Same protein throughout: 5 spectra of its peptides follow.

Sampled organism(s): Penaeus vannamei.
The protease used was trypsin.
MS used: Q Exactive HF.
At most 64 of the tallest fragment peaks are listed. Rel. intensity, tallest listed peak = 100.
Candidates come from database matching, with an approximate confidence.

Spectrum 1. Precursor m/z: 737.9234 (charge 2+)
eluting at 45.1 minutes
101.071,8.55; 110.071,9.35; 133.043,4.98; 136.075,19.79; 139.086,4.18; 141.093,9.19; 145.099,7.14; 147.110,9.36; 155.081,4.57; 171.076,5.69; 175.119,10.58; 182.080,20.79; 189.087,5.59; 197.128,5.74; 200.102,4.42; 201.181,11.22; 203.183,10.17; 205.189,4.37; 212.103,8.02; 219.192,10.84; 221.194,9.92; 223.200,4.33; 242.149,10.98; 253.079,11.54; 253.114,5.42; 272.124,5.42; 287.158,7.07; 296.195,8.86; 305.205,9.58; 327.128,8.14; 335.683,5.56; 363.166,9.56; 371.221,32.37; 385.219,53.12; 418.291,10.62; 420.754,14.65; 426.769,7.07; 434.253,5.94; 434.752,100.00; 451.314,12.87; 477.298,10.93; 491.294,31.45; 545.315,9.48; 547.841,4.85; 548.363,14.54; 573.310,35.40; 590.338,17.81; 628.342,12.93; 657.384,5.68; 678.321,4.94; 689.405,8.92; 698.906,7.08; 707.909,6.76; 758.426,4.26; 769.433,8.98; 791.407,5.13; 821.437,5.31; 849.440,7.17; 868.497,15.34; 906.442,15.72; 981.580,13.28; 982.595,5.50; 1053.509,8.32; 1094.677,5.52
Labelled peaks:
101.071	imm(Q)
110.071	imm(H)
136.075	imm(Y)
182.080	y1
253.114	y2
296.195	internal PVV
363.166	y3-H2O
434.752	b5++
491.294	b6++
545.315	a2
547.841	b7++
573.310	b2
769.433	b4
868.497	b5
981.580	b6
1094.677	b7
Putative IDs:
  (+304.21)-MHPVVIIQAY (0.99)

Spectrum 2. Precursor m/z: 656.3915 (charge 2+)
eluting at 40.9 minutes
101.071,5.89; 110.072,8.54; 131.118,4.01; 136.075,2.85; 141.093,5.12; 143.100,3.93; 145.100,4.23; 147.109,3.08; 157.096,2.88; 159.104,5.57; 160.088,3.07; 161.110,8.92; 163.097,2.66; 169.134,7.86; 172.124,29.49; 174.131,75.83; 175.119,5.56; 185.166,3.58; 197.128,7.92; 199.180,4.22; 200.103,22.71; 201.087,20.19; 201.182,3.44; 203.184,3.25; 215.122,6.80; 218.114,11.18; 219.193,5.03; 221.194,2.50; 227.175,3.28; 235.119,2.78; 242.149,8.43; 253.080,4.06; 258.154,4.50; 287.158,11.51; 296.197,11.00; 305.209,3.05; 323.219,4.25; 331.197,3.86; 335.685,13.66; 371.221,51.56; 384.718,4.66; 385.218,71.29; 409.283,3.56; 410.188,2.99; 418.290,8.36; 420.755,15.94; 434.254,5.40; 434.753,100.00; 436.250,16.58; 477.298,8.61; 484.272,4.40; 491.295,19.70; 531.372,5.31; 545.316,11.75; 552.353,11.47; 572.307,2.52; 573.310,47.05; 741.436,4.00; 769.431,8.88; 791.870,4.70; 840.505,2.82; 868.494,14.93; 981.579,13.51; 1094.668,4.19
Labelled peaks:
101.071	imm(Q)
110.072	imm(H)
169.134	internal PV-CO
197.128	internal PV
199.180	internal II-CO
200.103	y2-H2O
201.087	y2-NH3
218.114	y2
227.175	internal II
235.119	internal HP
242.149	internal IQ
296.197	internal PVV
305.209	whole tag
331.197	y3
385.218	b4++
434.753	b5++
436.250	b1
491.295	b6++
545.316	a2
573.310	b2
741.436	a4
769.431	b4
840.505	a5
868.494	b5
981.579	b6
1094.668	b7
Putative IDs:
  (+304.21)-MHPVVIIQA (0.99)

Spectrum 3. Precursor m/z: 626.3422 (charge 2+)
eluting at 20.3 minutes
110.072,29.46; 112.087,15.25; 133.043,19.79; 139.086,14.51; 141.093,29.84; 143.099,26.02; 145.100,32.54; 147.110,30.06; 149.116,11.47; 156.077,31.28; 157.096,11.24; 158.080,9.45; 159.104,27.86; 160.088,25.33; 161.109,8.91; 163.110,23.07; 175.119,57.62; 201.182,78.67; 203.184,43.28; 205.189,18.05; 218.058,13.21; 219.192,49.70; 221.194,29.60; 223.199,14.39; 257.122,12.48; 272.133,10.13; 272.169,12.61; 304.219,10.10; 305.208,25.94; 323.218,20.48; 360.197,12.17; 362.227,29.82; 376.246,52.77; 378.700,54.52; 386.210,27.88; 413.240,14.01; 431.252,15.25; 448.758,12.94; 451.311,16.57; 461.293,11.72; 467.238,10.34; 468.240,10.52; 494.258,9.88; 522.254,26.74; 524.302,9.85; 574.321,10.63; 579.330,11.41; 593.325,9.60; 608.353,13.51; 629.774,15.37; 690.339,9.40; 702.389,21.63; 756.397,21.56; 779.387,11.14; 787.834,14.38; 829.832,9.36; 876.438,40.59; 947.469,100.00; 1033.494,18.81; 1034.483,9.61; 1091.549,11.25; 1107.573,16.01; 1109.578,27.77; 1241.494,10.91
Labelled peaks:
112.087	imm(R-NH3)
175.119	y1
272.133	y2-NH3
305.208	whole tag
360.197	y3
376.246	b1
574.321	y5
579.330	a3
702.389	y7
779.387	b5
876.438	y8
Putative IDs:
  (+304.21)-AC(+71.04)GATIANR (0.90)

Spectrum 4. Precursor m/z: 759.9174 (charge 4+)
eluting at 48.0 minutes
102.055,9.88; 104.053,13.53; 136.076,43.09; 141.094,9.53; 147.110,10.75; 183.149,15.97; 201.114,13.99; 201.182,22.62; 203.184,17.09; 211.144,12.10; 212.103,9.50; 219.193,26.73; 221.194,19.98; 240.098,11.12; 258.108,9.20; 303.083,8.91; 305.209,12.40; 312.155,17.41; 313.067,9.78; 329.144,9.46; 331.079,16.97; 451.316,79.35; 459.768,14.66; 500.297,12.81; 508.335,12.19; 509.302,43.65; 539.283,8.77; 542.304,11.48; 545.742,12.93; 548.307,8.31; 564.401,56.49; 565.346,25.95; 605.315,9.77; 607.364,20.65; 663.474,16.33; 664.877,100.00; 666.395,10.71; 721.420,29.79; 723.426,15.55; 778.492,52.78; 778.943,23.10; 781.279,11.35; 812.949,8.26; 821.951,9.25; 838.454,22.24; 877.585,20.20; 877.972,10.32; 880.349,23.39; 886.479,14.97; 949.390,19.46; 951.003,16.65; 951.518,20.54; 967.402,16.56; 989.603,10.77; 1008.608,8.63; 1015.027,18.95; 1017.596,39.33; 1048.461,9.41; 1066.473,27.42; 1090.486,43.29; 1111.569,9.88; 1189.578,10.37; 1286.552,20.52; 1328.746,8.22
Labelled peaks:
102.055	imm(E)
104.053	imm(M)
240.098	internal EQ-H2O
258.108	internal EQ
305.209	whole tag
312.155	internal PVD
451.316	y1
459.768	b5++
500.297	b6-H2O++
509.302	b6++
539.283	internal PVDIN
564.401	y2
607.364	b8++
663.474	y3
664.877	b9++
721.420	b10++
778.492	y4
812.949	b12-H2O++
821.951	b12++
877.972	b13-NH3++
886.479	b13++
951.003	b14++
989.603	a6
1008.608	y6
1015.027	b15++
1017.596	b6
1328.746	b9
Putative IDs:
  (+304.21)-REQLSVPVDINSEEQMVDVIK(+304.21) (0.99)

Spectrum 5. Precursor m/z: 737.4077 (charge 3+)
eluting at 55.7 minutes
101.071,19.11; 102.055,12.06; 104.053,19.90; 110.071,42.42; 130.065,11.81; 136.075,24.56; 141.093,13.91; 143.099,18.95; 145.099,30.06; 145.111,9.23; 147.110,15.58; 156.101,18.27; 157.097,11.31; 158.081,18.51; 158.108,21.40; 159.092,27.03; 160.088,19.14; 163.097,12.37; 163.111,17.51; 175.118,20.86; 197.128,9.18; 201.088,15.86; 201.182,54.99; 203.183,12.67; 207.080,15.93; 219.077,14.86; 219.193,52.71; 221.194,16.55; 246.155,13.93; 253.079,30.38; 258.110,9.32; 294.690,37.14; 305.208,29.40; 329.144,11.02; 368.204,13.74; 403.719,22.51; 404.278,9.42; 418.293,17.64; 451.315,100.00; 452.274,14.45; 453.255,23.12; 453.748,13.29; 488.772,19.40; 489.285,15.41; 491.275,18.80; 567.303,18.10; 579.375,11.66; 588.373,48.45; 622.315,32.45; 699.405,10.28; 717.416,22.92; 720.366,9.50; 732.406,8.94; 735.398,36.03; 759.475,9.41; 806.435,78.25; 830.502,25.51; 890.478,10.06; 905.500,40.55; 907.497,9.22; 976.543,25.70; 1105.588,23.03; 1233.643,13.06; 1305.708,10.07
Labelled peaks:
101.071	imm(Q)
102.055	imm(E)
104.053	imm(M)
110.071	imm(H)
201.088	internal AE
258.110	internal EQ
294.690	y2++
329.144	internal AEQ
451.315	y1
489.285	y5++
491.275	b2
588.373	y2
622.315	b3
699.405	y3-H2O
717.416	y3
735.398	b4
806.435	b5
830.502	y4
905.500	b6
976.543	b7
1105.588	b8
1233.643	b9
1305.708	y8
Putative IDs:
  (+304.21)-GEMLAVAEQFLEHK(+304.21) (0.99)

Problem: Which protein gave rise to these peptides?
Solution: T-complex protein 1 subunit gamma (C7M84_004987, A0A3R7MH58).

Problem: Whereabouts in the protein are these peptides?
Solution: GEMLAVAEQFLEHK (104-117), MHPVVIIQA (118-126), MHPVVIIQAY (118-127), REQLSVPVDINSEEQMVDVIK (139-159), ACGATIANR (328-336).

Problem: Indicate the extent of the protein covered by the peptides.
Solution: Residues covered: 54; residues in the protein: 548; coverage: 10%.